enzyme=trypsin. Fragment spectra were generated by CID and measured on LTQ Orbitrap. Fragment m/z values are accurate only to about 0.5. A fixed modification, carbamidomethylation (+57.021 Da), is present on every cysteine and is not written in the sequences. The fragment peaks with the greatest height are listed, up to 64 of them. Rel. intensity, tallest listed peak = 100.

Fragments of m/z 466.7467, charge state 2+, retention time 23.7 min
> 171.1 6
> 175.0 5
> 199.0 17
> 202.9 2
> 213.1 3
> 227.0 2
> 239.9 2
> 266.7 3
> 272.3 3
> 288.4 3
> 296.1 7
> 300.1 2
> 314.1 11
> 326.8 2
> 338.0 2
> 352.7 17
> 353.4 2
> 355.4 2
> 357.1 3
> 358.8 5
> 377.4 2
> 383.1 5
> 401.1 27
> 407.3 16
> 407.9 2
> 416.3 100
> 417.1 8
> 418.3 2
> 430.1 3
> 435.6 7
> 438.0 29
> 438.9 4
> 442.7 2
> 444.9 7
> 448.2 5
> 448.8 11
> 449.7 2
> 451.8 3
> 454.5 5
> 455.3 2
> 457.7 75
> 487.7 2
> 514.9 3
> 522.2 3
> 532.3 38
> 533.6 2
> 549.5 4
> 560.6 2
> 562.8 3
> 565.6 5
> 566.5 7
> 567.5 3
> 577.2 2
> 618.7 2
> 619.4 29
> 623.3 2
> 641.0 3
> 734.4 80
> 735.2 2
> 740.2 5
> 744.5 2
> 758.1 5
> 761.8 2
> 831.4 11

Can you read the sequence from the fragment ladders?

With m/z 466.7467 and charge 2+, the precursor has a neutral mass of 931.479 Da.

Here is the y series, read from the C-terminus and starting from water plus a proton (19.018):
y1 175.0: +156.0 = R
y? 532.3: +357.3 = a gap, left open
y? 619.4: +87.1 = S
y? 734.4: +115.0 = D
y? 831.4: +97.0 = P
End of the y ladder to MH+: 101.1 = T

Reading from the N-terminal end, the b series starts at a proton (1.007):
b2 199.0: +198.0 = possibly P + T, or V + V
b3 314.1: +115.1 = D
b4 401.1: +87.0 = S

So far the sequence reads TPDS[357.3]R, with masses in place of the unread parts.

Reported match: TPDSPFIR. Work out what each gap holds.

Gap 357.3 -> PFI (357.205)
Peptide mass: 931.476 Da (calculated).

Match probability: 99%
Matched peaks:
171.1 → a2
175.0 → y1
199.0 → b2
296.1 → b3-H2O
314.1 → b3
383.1 → b4-H2O
401.1 → b4
407.3 → y7-H2O 2+
416.3 → y7 2+
457.7 → p-H2O 2+
532.3 → y4
619.4 → y5
734.4 → y6
735.2 → y6 iso1
831.4 → y7